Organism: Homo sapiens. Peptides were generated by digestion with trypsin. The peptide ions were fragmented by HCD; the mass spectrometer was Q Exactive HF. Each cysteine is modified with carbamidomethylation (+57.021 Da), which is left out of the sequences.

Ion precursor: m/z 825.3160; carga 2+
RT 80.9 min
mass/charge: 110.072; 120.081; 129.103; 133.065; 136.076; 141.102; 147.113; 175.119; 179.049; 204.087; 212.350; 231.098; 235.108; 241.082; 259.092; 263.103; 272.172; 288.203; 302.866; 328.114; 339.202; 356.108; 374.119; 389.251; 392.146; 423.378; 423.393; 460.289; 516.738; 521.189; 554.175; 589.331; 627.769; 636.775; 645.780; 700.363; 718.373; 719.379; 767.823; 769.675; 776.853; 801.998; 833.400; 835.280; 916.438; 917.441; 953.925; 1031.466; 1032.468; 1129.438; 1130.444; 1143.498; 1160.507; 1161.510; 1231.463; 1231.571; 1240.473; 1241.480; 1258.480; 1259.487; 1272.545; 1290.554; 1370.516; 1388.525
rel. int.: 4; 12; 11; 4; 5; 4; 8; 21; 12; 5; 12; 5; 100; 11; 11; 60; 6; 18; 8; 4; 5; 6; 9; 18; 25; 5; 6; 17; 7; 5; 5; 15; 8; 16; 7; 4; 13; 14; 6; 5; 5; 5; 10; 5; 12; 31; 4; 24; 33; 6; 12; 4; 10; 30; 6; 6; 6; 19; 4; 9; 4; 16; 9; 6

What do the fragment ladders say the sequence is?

A neutral mass of 1648.617 Da follows from the precursor at m/z 825.3160 with charge 2+.

y ladder as read from the C-terminus, with water plus a proton (19.018) as the base:
y1 175.119: +156.101 = R
y2 288.203: +113.084 = L/I
y3 389.251: +101.048 = T
y4 460.289: +71.038 = A
y5 589.331: +129.042 = E
y6 718.373: +129.042 = E
y7 833.400: +115.027 = D
y ion 1129.438: +296.038 = residues left unassigned
y ion 1258.480: +129.042 = E
Whole peptide (MH+) minus the last y ion: 391.14 = residues left unassigned

b ions: N-terminus first, starting mass one proton (1.007):
b2 263.103: +262.096 = perhaps D + F, or M + M (order unknown)
b3 392.146: +129.043 = E
b4 521.189: +129.043 = E

The steps fix <gap 262.096>EE<gap 296.038>DEEATLR, where a mass stands for residues that they leave open. L is written for L/I.

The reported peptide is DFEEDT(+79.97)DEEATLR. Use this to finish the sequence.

Gap 262.096 -> DF (262.095)
Gap 296.038 -> DT(+79.97) (296.041)
The peptide's calculated mass is 1648.614 Da.

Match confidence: near certain, 99%
Assignments: imm F 120.08; y(1) 175.12; int EE-CO 231.10; a(2) 235.11; int EE-H2O 241.08; int EE 259.09; b(2) 263.10; y(2) 288.20; int EED-H2O 356.11; int EED 374.12; y(3) 389.25; b(3) 392.15; y(4) 460.29; b(4) 521.19; y(5) 589.33; y(6)-H2O 700.36; y(6) 718.37; y(7) 833.40; y(8)-H3PO4 916.44; y(9)-H3PO4 1031.47; y(9) 1129.44; y(10)-H3PO4 1160.51; y(10)-H2O 1240.47; y(10) 1258.48